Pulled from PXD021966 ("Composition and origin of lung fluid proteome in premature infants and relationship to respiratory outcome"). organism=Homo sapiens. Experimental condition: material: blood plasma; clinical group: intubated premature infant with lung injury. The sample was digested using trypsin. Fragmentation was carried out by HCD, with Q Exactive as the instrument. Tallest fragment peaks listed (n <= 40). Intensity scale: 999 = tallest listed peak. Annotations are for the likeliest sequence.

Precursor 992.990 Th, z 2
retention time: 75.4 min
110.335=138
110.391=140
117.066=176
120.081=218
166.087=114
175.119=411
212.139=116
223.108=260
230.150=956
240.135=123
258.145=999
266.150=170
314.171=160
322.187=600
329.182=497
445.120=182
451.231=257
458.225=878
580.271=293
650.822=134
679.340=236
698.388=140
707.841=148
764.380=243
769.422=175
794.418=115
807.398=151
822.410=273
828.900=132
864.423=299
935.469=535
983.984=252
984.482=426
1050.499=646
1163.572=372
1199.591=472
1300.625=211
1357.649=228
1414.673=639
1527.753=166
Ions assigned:
175.119: y_1
322.187: y_2
451.231: y_3
580.271: y_4
679.340: y_5
807.398: y_6
935.469: y_7
1163.572: y_9
1300.625: y_10
650.822: y_10^2+
1357.649: y_11
1414.673: y_12
707.841: y_12^2+
1527.753: y_13
764.380: y_13^2+
828.900: y_14^2+
864.423: y_15^2+
258.145: b_2
329.182: b_3
458.225: b_4
822.410: b_8
240.135: b_2-H2O
117.066: a_1
230.150: a_2
794.418: a_8
983.984: p-H2O^2+
984.482: p-NH3^2+
314.171: int LAE
120.081: imm. F
Rank 1: [Carbamidomethyl]-SLAELGGHLDQQVEEFR
Estimated probability: 0.75